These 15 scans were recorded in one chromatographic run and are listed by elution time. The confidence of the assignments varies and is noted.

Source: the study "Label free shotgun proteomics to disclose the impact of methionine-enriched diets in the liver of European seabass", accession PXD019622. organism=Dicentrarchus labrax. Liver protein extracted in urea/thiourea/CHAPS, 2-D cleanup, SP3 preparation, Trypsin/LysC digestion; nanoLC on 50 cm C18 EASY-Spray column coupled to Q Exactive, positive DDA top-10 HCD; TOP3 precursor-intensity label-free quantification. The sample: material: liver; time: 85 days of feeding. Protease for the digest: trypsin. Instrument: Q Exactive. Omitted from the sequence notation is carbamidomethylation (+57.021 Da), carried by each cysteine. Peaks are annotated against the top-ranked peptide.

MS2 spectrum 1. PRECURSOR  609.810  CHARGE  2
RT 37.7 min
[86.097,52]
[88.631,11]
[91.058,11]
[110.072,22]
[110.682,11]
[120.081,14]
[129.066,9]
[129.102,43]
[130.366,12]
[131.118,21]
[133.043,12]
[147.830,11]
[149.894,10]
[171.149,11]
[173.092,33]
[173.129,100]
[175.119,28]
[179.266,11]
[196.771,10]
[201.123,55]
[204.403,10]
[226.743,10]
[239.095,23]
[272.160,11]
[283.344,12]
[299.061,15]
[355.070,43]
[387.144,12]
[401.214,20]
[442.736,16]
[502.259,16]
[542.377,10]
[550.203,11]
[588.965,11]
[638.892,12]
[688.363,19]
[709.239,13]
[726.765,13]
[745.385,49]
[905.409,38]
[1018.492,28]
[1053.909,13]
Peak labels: 175.119 is y1+, 401.214 is y3+, 502.259 is y4+, 688.363 is y6+, 745.385 is y7+, 905.409 is y8+, 1018.492 is y9+, 201.123 is b2+, 173.129 is a2+, 86.097 is immonium L/I, 133.043 is immonium C(cam)
Best hit: TVLCGSVTPER [99%]
Mods: only the fixed ones
Matched intensity: 47%
Observed mass: 1217.605 Da

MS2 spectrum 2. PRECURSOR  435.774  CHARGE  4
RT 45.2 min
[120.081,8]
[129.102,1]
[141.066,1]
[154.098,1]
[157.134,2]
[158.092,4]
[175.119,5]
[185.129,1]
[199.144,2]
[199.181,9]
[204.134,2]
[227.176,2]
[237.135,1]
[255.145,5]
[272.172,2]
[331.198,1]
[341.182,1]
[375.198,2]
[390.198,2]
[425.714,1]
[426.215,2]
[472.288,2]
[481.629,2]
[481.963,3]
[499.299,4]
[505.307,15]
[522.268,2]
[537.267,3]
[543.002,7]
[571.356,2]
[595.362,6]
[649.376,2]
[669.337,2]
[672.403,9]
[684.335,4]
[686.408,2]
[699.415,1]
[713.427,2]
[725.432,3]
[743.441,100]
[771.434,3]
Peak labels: 175.119 is y1+, 499.299 is y4+, 595.362 is y11++, 481.629 is y13+++, 505.307 is y14+++, 543.002 is y15+++, 227.176 is b2+, 158.092 is y1-NH3+, 713.427 is y13-NH3++, 725.432 is b14-NH3++, 199.181 is a2+, 481.963 is y13+++ isotope
Best hit: LIAPRPVAGPLRPQVR [90%]
Mods: none
Matched intensity: 26%
Observed mass: 1739.067 Da

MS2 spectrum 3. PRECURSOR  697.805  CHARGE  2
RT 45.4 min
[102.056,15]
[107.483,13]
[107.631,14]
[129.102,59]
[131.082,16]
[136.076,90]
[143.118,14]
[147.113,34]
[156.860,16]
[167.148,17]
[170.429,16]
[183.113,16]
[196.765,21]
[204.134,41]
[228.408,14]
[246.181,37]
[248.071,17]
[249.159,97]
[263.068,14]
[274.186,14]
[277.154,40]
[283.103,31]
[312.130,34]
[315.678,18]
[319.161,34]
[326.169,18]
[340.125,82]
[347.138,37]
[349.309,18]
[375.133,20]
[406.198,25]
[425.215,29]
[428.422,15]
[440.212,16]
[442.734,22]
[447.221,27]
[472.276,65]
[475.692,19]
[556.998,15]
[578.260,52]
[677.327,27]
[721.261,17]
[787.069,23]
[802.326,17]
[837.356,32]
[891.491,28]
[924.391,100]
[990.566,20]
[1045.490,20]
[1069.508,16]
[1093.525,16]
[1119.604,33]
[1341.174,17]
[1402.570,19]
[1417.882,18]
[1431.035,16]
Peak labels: 147.113 is y1+, 204.134 is y2+, 319.161 is y3+, 447.221 is y4+, 578.260 is y5+, 677.327 is y6+, 837.356 is y7+, 924.391 is y8+, 129.102 is y1-H2O+, 283.103 is b4-H2O+, 340.125 is b5-H2O+, 102.056 is a1+, 347.138 is int(SCV), 375.133 is int(MQD)
Best hit: EGGGGISCVMQDGK [99%]
Mods: only the fixed ones
Matched intensity: 37%
Observed mass: 1393.595 Da

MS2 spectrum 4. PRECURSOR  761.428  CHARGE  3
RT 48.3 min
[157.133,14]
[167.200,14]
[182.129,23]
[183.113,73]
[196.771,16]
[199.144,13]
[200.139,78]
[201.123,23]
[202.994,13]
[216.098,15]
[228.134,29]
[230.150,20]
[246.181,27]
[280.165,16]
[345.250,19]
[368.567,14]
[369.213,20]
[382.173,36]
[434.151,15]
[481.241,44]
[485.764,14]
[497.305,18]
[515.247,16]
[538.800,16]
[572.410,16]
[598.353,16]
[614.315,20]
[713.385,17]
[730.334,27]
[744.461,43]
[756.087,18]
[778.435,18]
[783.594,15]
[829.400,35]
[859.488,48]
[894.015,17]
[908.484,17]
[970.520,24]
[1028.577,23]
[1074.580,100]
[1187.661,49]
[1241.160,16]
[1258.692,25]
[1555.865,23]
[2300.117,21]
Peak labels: 246.181 is y2+, 345.250 is y3+, 572.410 is y5+, 744.461 is y7+, 859.488 is y8+, 1074.580 is y10+, 1187.661 is y11+, 1258.692 is y12+, 1555.865 is y15+, 778.435 is y15++, 228.134 is b2+, 970.520 is y9-NH3+, 485.764 is y9-NH3++, 382.173 is b4-NH3+, 481.241 is b5-NH3+, 908.484 is b9-NH3+, 200.139 is a2+, 183.113 is int(VT-H2O), 199.144 is int(VV), 201.123 is int(VT), 216.098 is int(SQ), 230.150 is int(TK), 369.213 is int(PTVA)
Best hit: QVGNVTKPTVAISQDGDKVVVK [90%]
Mods: none
Matched intensity: 66%
Observed mass: 2281.262 Da

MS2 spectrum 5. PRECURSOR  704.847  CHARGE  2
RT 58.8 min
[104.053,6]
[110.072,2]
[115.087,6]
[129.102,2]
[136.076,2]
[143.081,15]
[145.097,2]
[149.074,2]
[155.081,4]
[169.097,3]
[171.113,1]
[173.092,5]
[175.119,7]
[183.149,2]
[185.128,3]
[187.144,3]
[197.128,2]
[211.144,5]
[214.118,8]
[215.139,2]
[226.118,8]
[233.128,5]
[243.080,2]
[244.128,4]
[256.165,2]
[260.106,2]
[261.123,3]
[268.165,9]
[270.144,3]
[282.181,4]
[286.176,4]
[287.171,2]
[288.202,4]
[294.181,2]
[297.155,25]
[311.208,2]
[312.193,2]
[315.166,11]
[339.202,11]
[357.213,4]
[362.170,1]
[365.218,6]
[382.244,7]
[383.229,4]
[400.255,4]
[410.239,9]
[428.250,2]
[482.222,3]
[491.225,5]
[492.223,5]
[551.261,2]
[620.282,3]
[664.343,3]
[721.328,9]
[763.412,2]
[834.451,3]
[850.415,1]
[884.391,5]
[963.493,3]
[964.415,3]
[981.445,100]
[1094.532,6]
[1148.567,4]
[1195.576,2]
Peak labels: 175.119 is y1+, 492.223 is y4+, 620.282 is y5+, 721.328 is y6+, 884.391 is y7+, 981.445 is y8+, 491.225 is y8++, 1094.532 is y9+, 1195.576 is y10+, 143.081 is b2+, 214.118 is b3+, 315.166 is b4+, 428.250 is b5+, 964.415 is y8-NH3+, 482.222 is y8-H2O++, 297.155 is b4-H2O+, 410.239 is b5-H2O+, 115.087 is a2+, 287.171 is a4+, 400.255 is a5+, 145.097 is int(AT-CO), 155.081 is int(AT-H2O), 173.092 is int(AT), 183.149 is int(LP-CO), 187.144 is int(TL-CO), 197.128 is int(TL-H2O), 211.144 is int(LP), 215.139 is int(TL), 226.118 is int(AAT-H2O), 233.128 is int(PY-CO), 244.128 is int(AAT), 261.123 is int(PY), 268.165 is int(ATL-H2O), 286.176 is int(ATL), 294.181 is int(TLP-H2O), 312.193 is int(TLP), 357.213 is int(AATL), 362.170 is int(PYT), 383.229 is int(ATLP), 104.053 is immonium M, 136.076 is immonium Y
Best hit: AAATLPYTQGMER [99%]
Mods: none
Matched intensity: 81%
Observed mass: 1407.679 Da

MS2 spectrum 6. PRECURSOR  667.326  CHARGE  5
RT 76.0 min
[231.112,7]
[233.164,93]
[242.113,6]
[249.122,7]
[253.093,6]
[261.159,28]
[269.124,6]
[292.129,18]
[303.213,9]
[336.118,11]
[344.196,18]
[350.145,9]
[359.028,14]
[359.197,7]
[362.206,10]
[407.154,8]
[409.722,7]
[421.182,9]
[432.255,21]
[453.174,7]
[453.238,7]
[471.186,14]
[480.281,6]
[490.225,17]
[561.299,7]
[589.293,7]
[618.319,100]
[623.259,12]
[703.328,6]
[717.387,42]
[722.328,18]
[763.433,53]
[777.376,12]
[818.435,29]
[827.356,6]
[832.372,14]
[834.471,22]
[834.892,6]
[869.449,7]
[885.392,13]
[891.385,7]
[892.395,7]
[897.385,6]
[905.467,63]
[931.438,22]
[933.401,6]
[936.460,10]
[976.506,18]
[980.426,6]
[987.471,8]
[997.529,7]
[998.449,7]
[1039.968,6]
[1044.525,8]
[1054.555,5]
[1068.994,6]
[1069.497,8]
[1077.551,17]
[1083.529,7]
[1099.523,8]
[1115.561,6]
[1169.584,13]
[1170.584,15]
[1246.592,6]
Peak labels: 303.213 is y2+, 432.255 is y3+, 561.299 is y4+, 618.319 is y5+, 717.387 is y6+, 359.197 is y6++, 818.435 is y7+, 409.722 is y7++, 905.467 is y8+, 453.238 is y8++, 976.506 is y9+, 1077.551 is y10+, 777.376 is y14++, 834.892 is y15++, 987.471 is y18++, 1068.994 is y19++, 261.159 is b2+, 362.206 is b3+, 344.196 is b3-H2O+, 233.164 is a2+, 231.112 is int(FT-H2O), 249.122 is int(FT), 253.093 is int(DH), 292.129 is int(YQ), 350.145 is int(PDH), 407.154 is int(DYQ), 421.182 is int(PAHD), 623.259 is int(PDHCL), 722.328 is int(PDHCLV), 1069.497 is y19++ isotope
Best hit: IFTLPDHCLVYPAHDYQGQTASTVGEERK [98%]
Mods: only the fixed ones
Matched intensity: 63%
Observed mass: 3331.594 Da

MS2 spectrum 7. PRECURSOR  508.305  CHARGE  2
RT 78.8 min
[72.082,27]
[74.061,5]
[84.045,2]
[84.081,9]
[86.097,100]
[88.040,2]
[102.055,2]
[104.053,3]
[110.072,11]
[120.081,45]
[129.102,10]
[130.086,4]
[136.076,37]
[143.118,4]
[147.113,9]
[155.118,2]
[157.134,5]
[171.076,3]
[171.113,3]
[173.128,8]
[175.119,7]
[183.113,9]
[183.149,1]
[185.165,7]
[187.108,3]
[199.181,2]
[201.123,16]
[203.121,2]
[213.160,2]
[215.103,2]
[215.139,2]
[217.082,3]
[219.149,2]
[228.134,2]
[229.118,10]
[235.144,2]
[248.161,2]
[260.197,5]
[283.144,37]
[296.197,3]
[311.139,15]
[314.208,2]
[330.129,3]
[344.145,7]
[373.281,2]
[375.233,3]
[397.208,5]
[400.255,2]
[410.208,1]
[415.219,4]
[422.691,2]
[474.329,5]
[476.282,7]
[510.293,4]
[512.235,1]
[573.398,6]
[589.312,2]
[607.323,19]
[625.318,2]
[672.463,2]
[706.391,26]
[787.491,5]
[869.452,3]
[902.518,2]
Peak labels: 147.113 is y1+, 260.197 is y2+, 373.281 is y3+, 474.329 is y4+, 573.398 is y5+, 672.463 is y6+, 787.491 is y7+, 902.518 is y8+, 229.118 is b2+, 344.145 is b3+, 129.102 is y1-H2O+, 130.086 is y1-NH3+, 625.318 is b6-H2O+, 201.123 is a2+, 296.197 is int(VTI-H2O), 314.208 is int(VTI), 330.129 is int(DDV), 415.219 is int(DVVT), 72.082 is immonium V, 74.061 is immonium T, 84.081 is immonium K-NH3, 86.097 is immonium L/I, 88.040 is immonium D
Best hit: LDDVVTIIK [99%]
Mods: none
Matched intensity: 44%
Observed mass: 1014.595 Da
Apparently also in the isolation window: FYVMTSLR [z=2] - 175.119 is y1+, 311.139 is b2+, 375.233 is y3+, 410.208 is b3+, 476.282 is y4+, 607.323 is y5+, 706.391 is y6+, 869.452 is y7+

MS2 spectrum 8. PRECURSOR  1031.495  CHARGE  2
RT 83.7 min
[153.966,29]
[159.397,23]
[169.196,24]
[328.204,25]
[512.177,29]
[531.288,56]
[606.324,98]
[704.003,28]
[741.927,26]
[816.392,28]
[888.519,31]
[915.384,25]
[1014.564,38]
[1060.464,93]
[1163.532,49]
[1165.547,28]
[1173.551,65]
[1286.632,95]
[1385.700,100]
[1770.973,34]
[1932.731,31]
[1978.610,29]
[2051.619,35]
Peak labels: 531.288 is y5+, 816.392 is y8+, 1060.464 is y10+, 1173.551 is y11+, 1286.632 is y12+, 1385.700 is y13+
Best hit: FDSNNVVLIEDNGNPTGTR [90%]
Mods: none
Matched intensity: 43%
Observed mass: 2060.975 Da

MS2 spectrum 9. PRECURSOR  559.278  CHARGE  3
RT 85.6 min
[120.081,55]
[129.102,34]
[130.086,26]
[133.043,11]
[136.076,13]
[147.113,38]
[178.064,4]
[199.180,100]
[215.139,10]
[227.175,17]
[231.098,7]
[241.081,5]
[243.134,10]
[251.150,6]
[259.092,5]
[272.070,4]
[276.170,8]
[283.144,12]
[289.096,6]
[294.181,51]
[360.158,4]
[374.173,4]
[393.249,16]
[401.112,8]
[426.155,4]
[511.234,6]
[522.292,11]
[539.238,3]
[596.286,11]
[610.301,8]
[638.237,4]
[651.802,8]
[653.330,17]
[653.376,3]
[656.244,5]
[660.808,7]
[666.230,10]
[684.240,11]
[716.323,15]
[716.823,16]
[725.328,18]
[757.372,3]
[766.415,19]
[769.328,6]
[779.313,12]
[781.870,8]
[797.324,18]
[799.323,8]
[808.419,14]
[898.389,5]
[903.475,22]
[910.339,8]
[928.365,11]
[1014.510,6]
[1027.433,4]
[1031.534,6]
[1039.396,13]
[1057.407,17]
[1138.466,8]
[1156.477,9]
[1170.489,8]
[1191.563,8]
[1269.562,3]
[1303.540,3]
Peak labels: 147.113 is y1+, 294.181 is y2+, 393.249 is y3+, 522.292 is y4+, 653.330 is y5+, 766.415 is y6+, 903.475 is y7+, 1031.534 is y8+, 1191.563 is y9+, 596.286 is y9++, 660.808 is y10++, 725.328 is y11++, 781.870 is y12++, 227.175 is b2+, 129.102 is y1-H2O+, 130.086 is y1-NH3+, 276.170 is y2-H2O+, 1014.510 is y8-NH3+, 651.802 is y10-H2O++, 716.323 is y11-H2O++, 199.180 is a2+, 215.139 is int(IE-CO), 231.098 is int(EE-CO), 241.081 is int(EE-H2O), 243.134 is int(IE), 251.150 is int(HL), 259.092 is int(EE), 289.096 is int(CQ), 360.158 is int(MEV), 374.173 is int(LME), 426.155 is int(CQH), 511.234 is int(HLME), 539.238 is int(CQHL), 120.081 is immonium F, 133.043 is immonium C(cam), 716.823 is y11-H2O++ isotope
Best hit: IIEECQHLMEVFK [99%]
Mods: only the fixed ones
Matched intensity: 72%
Observed mass: 1674.812 Da

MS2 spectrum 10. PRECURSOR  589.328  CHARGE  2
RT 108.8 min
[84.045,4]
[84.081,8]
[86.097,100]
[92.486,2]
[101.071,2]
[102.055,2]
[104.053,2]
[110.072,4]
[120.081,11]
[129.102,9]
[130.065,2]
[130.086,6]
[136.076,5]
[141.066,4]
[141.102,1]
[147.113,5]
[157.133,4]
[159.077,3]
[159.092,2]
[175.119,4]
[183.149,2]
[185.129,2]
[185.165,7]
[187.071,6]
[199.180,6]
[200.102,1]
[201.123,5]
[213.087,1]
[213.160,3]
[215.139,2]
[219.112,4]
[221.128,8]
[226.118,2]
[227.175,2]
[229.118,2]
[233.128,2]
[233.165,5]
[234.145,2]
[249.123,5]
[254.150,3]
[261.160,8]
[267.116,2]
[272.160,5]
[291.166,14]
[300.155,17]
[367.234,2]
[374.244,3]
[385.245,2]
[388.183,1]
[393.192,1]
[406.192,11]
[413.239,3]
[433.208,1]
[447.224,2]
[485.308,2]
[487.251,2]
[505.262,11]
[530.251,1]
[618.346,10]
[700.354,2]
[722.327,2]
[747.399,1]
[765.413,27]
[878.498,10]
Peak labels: 147.113 is y1+, 234.145 is y2+, 291.166 is y3+, 406.192 is y4+, 505.262 is y5+, 618.346 is y6+, 765.413 is y7+, 878.498 is y8+, 187.071 is b2+, 300.155 is b3+, 413.239 is b4+, 129.102 is y1-H2O+, 130.086 is y1-NH3+, 388.183 is y4-H2O+, 487.251 is y5-H2O+, 747.399 is y7-H2O+, 159.077 is a2+, 272.160 is a3+, 385.245 is a4+, 185.165 is int(LV-CO), 199.180 is int(II-CO), 201.123 is int(DI-CO), 213.160 is int(LV), 227.175 is int(II), 229.118 is int(DI), 233.165 is int(IF-CO), 261.160 is int(IF), 374.244 is int(IIF), 84.081 is immonium K-NH3, 86.097 is immonium L/I, 120.081 is immonium F
Best hit: ADIIFLVDGSK [99%]
Mods: none
Matched intensity: 78%
Observed mass: 1176.641 Da

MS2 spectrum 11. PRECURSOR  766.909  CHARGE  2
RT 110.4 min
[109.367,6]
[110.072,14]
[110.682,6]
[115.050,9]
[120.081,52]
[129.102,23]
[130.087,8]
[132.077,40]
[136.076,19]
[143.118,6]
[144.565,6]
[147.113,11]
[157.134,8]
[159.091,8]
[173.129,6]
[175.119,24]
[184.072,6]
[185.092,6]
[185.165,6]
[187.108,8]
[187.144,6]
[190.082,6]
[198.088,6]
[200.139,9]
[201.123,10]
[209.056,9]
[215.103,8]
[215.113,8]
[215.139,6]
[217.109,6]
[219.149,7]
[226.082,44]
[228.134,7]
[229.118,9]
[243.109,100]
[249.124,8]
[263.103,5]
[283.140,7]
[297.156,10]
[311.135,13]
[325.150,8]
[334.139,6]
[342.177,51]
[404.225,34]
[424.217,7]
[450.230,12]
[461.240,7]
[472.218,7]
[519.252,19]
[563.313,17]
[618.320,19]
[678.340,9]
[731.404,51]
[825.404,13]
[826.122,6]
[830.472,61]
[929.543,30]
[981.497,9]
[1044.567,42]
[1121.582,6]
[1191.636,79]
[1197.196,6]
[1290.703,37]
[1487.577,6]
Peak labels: 175.119 is y1+, 404.225 is y4+, 519.252 is y5+, 618.320 is y6+, 731.404 is y7+, 830.472 is y8+, 929.543 is y9+, 1044.567 is y10+, 1191.636 is y11+, 1290.703 is y12+, 243.109 is b2+, 342.177 is b3+, 226.082 is b2-NH3+, 325.150 is b3-NH3+, 472.218 is b4-NH3+, 215.113 is a2+, 187.108 is int(DV-CO), 200.139 is int(QV-CO), 215.103 is int(DV), 228.134 is int(QV), 263.103 is int(FD), 461.240 is int(VFDV), 120.081 is immonium F
Best hit: NQVFDVVLVDTAGR [99%]
Mods: none
Matched intensity: 65%
Observed mass: 1531.803 Da

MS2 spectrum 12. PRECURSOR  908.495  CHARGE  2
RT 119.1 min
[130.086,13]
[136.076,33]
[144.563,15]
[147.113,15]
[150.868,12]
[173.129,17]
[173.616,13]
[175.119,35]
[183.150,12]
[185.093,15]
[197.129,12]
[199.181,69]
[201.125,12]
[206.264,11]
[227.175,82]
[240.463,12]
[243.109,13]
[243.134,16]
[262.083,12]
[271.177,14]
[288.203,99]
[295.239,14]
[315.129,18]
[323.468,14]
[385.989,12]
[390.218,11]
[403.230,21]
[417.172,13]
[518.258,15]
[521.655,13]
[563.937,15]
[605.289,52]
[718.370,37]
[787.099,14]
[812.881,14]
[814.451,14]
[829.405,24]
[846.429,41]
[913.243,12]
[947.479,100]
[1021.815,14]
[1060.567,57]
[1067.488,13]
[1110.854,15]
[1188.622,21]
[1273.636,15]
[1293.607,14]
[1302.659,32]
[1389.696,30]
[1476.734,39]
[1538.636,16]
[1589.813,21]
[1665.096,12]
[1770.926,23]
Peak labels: 175.119 is y1+, 288.203 is y2+, 403.230 is y3+, 518.258 is y4+, 605.289 is y5+, 718.370 is y6+, 846.429 is y7+, 947.479 is y8+, 1060.567 is y9+, 1188.622 is y10+, 1302.659 is y11+, 1389.696 is y12+, 1476.734 is y13+, 1589.813 is y14+, 227.175 is b2+, 271.177 is y2-NH3+, 829.405 is y7-NH3+, 199.181 is a2+, 173.129 is int(LS-CO), 201.125 is int(LS), 243.109 is int(NQ), 417.172 is int(SSNQ)
Best hit: LLLSSNQLTQLSDDIR [99%]
Mods: none
Matched intensity: 64%
Observed mass: 1814.975 Da

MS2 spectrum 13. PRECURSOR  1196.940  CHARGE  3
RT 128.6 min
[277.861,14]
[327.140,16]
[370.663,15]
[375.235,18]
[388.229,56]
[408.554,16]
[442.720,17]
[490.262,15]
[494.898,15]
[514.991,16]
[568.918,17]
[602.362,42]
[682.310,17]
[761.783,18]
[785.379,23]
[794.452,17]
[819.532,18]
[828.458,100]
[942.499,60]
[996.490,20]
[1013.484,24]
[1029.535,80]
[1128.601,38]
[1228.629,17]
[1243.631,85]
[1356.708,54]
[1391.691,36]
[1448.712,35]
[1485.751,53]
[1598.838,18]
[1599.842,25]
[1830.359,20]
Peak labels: 388.229 is y4+, 602.362 is y6+, 828.458 is y8+, 942.499 is y9+, 1029.535 is y10+, 1128.601 is y11+, 1243.631 is y12+, 1356.708 is y13+, 1485.751 is y14+, 1598.838 is y15+, 1228.629 is b11+, 1391.691 is b12+, 1448.712 is b13+, 682.310 is int(PQNLND), 1599.842 is y15+ isotope
Best hit: LFSKPQNLNDAYGPPSNFLEIDVSNPETIGVGR [90%]
Mods: none
Matched intensity: 71%
Observed mass: 3587.798 Da

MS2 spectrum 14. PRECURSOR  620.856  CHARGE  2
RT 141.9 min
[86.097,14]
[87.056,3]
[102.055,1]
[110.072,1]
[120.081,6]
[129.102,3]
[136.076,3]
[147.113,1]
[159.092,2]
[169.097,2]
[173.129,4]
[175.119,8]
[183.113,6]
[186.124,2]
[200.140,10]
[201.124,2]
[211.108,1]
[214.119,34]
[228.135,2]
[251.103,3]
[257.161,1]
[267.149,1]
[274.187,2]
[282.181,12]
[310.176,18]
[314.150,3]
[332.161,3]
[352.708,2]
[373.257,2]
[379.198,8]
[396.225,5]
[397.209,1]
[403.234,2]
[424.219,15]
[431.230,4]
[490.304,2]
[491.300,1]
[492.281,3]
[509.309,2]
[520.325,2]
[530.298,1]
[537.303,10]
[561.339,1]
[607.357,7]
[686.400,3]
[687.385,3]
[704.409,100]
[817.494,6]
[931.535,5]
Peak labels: 147.113 is y1+, 424.219 is y3+, 537.303 is y4+, 704.409 is b6+, 352.708 is b6++, 817.494 is b7+, 129.102 is y1-H2O+, 686.400 is b6-H2O+, 687.385 is b6-NH3+, 173.129 is int(SL-CO), 183.113 is int(SL-H2O), 201.124 is int(SL), 86.097 is immonium L/I, 87.056 is immonium N, 120.081 is immonium F, 136.076 is immonium Y
Best hit: KNKFVSLYNK [65%]; KNKFVSLNYK [10%]
The order of two neighbouring residues is in doubt.
Observed mass: 1239.697 Da

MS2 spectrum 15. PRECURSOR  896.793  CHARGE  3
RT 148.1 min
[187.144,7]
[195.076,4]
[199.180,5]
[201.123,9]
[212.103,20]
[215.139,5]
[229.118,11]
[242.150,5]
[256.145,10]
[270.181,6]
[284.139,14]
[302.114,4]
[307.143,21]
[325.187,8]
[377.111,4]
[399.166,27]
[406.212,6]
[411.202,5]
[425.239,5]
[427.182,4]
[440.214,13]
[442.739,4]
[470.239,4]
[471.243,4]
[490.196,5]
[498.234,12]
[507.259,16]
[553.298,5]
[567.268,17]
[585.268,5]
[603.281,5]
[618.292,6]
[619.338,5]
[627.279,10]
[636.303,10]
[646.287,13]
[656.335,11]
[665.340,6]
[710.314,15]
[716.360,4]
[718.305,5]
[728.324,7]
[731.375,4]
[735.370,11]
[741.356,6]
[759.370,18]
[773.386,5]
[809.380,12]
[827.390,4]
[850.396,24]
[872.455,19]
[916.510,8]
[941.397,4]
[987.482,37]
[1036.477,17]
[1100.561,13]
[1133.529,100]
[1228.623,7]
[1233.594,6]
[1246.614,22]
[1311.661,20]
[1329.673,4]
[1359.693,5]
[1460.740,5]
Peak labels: 307.143 is y2+, 406.212 is y3+, 507.259 is y4+, 636.303 is y5+, 735.370 is y6+, 850.396 is y7+, 1036.477 is y8+, 1133.529 is y9+, 567.268 is y9++, 1246.614 is y10+, 1359.693 is y11+, 1460.740 is y12+, 270.181 is b3+, 646.287 is b6+, 759.370 is b7+, 872.455 is b8+, 987.482 is b9+, 1100.561 is b10+, 1228.623 is b11+, 1329.673 is b12+, 618.292 is y5-H2O+, 741.356 is b7-H2O+, 1311.661 is b12-H2O+, 731.375 is a7+, 187.144 is int(TI-CO), 201.123 is int(TV), 215.139 is int(TI), 229.118 is int(ID), 242.150 is int(LQ), 256.145 is int(PW-CO), 284.139 is int(PW), 302.114 is int(WD), 377.111 is int(SCE), 399.166 is int(PWD), 471.243 is int(ELID), 490.196 is int(SCEL), 498.234 is int(PWDV), 627.279 is int(PWDVE), 728.324 is int(PWDVET)
Best hit: LGVSCELIDLQTILPWDVETVCK [99%]
Mods: only the fixed ones
Matched intensity: 76%
Observed mass: 2687.357 Da